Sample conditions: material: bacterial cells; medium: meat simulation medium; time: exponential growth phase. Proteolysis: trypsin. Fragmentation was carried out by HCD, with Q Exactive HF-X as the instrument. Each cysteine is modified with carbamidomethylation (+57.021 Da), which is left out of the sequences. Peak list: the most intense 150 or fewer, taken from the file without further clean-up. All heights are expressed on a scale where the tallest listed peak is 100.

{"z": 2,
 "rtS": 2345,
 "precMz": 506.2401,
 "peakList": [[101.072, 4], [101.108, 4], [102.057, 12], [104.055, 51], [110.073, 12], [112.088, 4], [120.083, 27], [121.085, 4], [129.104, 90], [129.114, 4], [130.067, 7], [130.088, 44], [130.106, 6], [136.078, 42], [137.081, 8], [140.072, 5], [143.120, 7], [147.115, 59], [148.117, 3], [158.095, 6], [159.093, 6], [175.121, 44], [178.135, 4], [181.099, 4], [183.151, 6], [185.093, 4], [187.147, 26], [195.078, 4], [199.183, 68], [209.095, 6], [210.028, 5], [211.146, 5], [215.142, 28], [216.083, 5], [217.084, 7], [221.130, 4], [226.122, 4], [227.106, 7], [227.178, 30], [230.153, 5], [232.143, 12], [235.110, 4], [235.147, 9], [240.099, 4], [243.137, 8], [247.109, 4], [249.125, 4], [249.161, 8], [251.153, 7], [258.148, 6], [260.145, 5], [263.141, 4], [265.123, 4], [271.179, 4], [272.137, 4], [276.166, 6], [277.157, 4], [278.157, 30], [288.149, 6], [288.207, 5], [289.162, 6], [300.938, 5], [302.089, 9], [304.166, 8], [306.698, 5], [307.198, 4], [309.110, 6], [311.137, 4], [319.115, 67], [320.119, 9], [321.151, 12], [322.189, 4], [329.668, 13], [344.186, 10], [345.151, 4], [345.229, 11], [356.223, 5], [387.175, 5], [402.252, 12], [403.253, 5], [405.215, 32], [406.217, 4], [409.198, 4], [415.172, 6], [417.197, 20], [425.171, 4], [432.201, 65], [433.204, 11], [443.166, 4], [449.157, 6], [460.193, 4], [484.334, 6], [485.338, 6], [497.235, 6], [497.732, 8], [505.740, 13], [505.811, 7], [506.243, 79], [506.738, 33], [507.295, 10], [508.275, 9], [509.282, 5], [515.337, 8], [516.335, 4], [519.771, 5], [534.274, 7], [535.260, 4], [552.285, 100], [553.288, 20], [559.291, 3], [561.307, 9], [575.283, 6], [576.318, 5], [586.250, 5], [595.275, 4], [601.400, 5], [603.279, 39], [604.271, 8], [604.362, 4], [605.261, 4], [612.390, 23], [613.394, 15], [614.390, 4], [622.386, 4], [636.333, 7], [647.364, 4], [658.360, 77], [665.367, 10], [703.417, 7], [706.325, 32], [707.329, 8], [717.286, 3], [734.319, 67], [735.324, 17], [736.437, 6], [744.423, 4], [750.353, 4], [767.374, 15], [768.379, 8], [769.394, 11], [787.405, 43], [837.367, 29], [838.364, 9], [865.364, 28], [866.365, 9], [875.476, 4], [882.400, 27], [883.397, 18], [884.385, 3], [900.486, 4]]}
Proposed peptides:
1. RMEWMMK, probability 0.99
Mods: none
Formula: C43H70N12O10S3
Calculated mass: 1010.4500 Da
Precursor error: +15.5 ppm
Matched intensity: 32%
Bond coverage: 5 of 6
Measured neutral mass: 1010.466 Da
Assignments:
129.10	y1-H2O
506.24	precursor 2+
734.32	b5
147.12	y1
104.06	imm(M)
130.09	y1-NH3
603.28	b4
706.33	a5
278.16	y2
837.37	a6
865.36	b6
417.20	b3
735.32	b5 isotope
102.06	imm(E)
866.37	b6 isotope
838.36	a6 isotope
707.33	a5 isotope
497.24	precursor-H2O 2+
575.28	a4
288.15	b2
159.09	imm(W)
260.15	y2-H2O
586.25	b4-NH3
409.20	y3
101.11	imm(K)
112.09	imm(R-NH3)
595.28	y4
129.11	a1
148.12	y1 isotope